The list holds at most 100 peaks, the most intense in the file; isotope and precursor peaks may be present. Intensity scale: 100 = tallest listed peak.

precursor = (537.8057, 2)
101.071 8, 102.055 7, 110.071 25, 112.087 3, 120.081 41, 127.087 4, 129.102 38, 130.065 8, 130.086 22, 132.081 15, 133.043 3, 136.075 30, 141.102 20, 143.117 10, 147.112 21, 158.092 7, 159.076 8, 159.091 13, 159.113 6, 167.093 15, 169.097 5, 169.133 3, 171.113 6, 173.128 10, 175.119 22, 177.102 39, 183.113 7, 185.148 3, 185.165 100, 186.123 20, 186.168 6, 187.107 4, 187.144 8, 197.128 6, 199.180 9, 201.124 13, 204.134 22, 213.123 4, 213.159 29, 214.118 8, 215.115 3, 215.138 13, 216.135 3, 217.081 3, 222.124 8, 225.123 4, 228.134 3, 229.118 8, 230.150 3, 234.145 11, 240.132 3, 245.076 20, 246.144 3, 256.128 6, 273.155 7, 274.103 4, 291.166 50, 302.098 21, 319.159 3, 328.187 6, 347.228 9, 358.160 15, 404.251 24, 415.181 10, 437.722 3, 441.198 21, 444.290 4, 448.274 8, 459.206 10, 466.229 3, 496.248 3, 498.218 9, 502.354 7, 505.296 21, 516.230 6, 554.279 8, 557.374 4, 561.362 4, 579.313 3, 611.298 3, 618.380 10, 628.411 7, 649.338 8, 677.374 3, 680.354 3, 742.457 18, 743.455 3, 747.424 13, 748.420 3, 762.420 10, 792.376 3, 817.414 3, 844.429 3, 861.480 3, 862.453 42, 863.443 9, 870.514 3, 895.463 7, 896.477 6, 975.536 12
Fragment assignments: 204.134: y1 +K[+57.0215], 291.166: y2 +S, 404.251: y3 +L, 505.296: y4 +T, 618.380: y5 +L, 747.424: y6 +E, 862.453: y7 +D, 975.536: y8 +L, 213.159: b2 +VL, 328.187: b3 +D, 186.123: y1-H2O, 187.107: y1-NH3, 273.155: y2-H2O, 185.165: a2, 358.160: internal-LDE, 459.206: internal-DELT, 102.055: immonium E, 186.168: a2 iso1
Suggested sequence: VLDELTLSK[+57.0215], unlikely; else VLDE[+57.0215]LTLSK, unlikely

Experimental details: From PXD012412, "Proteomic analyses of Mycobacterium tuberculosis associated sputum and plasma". Organisms in this study: Mycobacterium tuberculosis and Homo sapiens. Cleavage enzyme: trypsin. Instrument and fragmentation method: Q Exactive, HCD.